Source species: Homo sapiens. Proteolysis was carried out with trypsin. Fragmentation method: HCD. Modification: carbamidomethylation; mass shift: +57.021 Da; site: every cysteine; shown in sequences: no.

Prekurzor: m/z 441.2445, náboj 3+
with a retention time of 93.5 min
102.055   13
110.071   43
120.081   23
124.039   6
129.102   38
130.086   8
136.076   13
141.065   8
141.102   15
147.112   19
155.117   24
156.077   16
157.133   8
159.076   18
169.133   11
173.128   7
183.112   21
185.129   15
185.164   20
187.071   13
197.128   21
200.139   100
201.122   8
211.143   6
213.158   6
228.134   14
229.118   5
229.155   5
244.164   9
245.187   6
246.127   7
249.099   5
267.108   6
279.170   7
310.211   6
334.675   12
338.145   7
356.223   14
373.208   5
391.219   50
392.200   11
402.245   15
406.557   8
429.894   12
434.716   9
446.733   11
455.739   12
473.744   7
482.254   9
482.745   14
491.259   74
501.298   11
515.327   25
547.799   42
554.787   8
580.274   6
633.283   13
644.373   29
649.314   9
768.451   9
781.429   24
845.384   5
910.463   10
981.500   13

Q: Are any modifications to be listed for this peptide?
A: Modifications to report: none.

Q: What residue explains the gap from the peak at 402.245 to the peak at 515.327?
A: Peak-to-peak difference 113.082; matches leucine or isoleucine (L/I), residue mass 113.084.

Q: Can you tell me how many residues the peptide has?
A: Number of residues: 11.

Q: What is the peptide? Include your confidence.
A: NIIAEHEIRNI
Reliability: confident, 99%
Could also be: none

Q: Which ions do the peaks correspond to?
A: 102.055 -> Imm-E, 110.071 -> Imm-H, 157.133 -> int(IA-CO), 185.129 -> int(IA), 200.139 -> a2+, 228.134 -> b2+, 229.118 -> y2-NH3+, 249.099 -> int(EH-H2O), 267.108 -> int(EH), 338.145 -> int(AEH), 391.219 -> y6++, 402.245 -> y3+, 446.733 -> y7-H2O++, 455.739 -> y7++, 482.254 -> y8-H2O++, 482.745 -> y8-NH3++, 491.259 -> y8++, 515.327 -> y4+, 547.799 -> y9++, 644.373 -> y5+, 781.429 -> y6+, 910.463 -> y7+, 981.500 -> y8+

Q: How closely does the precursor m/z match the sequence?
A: Calculated m/z: 441.2456; error: -2.5 ppm.